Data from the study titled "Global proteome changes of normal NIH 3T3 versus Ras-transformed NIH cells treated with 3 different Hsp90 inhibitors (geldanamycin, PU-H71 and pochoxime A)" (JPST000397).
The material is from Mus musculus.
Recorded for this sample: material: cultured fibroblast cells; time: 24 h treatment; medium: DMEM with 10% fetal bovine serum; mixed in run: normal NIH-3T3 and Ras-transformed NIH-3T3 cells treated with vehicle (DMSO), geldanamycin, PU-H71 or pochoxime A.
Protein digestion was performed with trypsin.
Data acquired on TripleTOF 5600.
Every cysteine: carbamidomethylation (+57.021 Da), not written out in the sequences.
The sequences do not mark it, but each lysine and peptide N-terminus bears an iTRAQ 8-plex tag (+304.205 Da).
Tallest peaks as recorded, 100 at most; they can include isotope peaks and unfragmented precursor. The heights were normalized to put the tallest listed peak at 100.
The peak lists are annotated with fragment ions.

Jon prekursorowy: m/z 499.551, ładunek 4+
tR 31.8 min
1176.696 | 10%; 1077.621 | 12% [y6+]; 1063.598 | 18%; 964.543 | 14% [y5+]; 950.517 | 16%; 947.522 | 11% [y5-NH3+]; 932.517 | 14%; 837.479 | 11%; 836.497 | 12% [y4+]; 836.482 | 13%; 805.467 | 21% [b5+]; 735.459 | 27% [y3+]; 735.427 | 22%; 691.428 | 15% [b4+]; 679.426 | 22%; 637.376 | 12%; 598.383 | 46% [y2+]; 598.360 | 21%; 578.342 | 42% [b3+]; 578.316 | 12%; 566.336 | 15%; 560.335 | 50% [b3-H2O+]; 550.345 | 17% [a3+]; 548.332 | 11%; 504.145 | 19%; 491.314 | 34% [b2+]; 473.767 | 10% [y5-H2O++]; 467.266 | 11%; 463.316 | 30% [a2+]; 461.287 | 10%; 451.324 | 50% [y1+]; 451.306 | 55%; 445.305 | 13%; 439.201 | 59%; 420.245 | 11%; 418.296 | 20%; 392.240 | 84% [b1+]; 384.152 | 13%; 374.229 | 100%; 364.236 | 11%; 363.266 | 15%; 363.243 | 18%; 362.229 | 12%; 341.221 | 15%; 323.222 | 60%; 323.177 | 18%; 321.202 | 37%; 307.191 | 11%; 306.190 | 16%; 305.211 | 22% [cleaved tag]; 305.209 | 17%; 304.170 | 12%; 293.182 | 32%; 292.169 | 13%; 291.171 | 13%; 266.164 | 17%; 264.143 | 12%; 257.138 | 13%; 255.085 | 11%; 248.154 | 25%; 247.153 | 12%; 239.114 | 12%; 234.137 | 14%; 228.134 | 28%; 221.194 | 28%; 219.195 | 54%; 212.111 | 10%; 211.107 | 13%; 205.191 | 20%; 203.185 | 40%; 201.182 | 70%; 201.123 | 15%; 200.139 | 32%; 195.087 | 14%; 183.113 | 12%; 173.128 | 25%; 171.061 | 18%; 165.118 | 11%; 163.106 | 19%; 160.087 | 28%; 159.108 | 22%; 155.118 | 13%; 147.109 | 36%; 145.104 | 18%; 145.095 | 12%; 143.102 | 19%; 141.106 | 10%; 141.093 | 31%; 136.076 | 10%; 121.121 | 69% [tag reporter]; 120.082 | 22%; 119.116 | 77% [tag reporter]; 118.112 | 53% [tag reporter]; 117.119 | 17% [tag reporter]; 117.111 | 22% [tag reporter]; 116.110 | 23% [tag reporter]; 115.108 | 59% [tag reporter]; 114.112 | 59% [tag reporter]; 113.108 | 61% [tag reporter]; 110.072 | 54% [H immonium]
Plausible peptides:
1. SVSLNLLQTHFK | 0.99
Molecular formula: C77[13C]14H151N23[15N]2O24; Theoretical neutral mass: 1994.1774 Da; Backbone bonds with an ion: 11 of 11; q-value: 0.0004; Observed mass: 1994.175 Da